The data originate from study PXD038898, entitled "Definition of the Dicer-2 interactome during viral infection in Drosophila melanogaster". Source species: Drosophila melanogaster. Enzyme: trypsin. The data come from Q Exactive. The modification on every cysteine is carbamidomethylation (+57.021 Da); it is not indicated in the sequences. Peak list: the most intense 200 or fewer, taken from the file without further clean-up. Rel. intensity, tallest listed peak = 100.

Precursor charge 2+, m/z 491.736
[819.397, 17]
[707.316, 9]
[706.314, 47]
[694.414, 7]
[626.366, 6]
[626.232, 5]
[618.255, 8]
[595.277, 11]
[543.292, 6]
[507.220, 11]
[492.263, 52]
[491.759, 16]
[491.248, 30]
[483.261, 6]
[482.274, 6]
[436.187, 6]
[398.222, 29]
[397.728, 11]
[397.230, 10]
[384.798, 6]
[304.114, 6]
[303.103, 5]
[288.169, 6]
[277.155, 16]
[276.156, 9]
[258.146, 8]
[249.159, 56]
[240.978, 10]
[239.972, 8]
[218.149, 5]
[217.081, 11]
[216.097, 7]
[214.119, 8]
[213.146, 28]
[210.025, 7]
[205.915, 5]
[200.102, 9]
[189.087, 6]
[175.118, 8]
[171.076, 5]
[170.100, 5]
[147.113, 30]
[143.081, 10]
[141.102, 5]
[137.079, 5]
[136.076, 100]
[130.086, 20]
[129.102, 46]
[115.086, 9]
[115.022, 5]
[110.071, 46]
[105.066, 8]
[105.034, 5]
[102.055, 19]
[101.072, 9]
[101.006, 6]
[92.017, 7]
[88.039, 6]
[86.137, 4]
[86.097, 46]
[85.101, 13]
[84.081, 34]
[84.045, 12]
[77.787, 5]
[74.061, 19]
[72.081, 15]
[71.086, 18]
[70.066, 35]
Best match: YLAQACEK (99%)
Formula: C42H67N11O14S; Monoisotopic mass: 981.4590 Da; Matched intensity: 48%; Backbone bonds with an ion: 6 of 7; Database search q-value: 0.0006; Protein: PCI domain-containing protein 2 homolog (PCID2, Q9VTL1); Species: Drosophila melanogaster; Stretches of unproven order: A3-Q4
Peak labels: 136.076 = immonium Y | 249.159 = a2 | 706.314 = y6 | 86.097 = immonium L/I | 129.102 = y1-H2O | 84.081 = immonium K-NH3 | 147.113 = y1 | 130.086 = y1-NH3 | 102.055 = immonium E | 819.397 = y7 | 277.155 = b2 | 84.045 = immonium E-H2O | 507.220 = y4 | 707.316 = y6 isotope | 276.156 = y2 | 101.072 = immonium Q | 258.146 = y2-H2O | 618.255 = y5-NH3 | 436.187 = y3 | 137.079 = immonium Y isotope